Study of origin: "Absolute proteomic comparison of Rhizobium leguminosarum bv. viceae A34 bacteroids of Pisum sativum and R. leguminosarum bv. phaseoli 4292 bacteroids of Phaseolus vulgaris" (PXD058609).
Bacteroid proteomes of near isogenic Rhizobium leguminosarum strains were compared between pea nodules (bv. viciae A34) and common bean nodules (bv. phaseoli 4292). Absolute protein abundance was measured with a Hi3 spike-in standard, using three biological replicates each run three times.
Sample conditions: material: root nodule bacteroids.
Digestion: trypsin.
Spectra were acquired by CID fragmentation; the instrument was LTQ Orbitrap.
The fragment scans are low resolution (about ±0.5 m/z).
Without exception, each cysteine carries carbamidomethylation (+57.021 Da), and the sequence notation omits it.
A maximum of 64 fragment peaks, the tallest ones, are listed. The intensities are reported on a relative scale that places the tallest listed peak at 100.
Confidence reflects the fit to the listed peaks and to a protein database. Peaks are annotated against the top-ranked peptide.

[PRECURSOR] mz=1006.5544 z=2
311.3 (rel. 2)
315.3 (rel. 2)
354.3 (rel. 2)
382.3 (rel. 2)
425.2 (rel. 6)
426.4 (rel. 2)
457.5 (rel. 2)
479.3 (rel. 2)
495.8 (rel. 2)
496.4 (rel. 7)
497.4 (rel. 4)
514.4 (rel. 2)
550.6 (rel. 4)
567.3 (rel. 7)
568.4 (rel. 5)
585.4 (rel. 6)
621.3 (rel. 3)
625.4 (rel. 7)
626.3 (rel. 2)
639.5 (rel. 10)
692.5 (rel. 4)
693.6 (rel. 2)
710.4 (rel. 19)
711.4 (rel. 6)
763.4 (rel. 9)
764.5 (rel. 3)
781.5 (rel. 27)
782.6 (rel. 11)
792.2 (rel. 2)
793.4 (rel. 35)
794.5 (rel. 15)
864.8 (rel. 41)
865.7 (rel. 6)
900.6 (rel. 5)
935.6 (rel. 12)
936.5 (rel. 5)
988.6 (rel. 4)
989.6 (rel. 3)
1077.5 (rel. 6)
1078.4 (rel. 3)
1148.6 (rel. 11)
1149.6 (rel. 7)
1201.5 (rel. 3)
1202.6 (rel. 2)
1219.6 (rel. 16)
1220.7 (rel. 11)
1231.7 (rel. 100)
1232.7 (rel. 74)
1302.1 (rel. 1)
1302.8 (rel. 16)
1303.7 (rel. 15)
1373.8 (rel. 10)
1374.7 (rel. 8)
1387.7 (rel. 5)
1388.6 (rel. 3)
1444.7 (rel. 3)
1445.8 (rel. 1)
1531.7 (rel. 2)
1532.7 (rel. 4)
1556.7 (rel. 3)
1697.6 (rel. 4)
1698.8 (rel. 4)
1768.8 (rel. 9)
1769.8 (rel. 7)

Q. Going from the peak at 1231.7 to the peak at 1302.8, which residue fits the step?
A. Gap: 71.1 | Match: alanine (A) | Residue mass: 71.0

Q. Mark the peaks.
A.
m/z 315.3: y3
m/z 354.3: a5
m/z 621.3: b8-H2O
m/z 625.4: y7
m/z 626.3: y7 isotope
m/z 639.5: b8
m/z 692.5: b9-H2O
m/z 693.6: b9-H2O isotope
m/z 710.4: b9
m/z 711.4: b9 isotope
m/z 763.4: b10-H2O
m/z 764.5: b10-H2O isotope
m/z 781.5: b10
m/z 782.6: b10 isotope
m/z 793.4: y9
m/z 794.5: y9 isotope
m/z 864.8: y20²⁺
m/z 935.6: y11
m/z 936.5: y11 isotope
m/z 1077.5: b13
m/z 1078.4: b13 isotope
m/z 1148.6: b14
m/z 1149.6: b14 isotope
m/z 1219.6: b15
m/z 1220.7: b15 isotope
m/z 1231.7: y14
m/z 1232.7: y14 isotope
m/z 1302.8: y15
m/z 1303.7: y15 isotope
m/z 1373.8: y16
m/z 1374.7: y16 isotope
m/z 1387.7: b17
m/z 1388.6: b17 isotope
m/z 1531.7: y18
m/z 1768.8: b22
m/z 1769.8: b22 isotope

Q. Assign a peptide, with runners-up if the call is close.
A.
1) AAAAPVSAAAPQAAAPAPAAAAPK, confident, 99%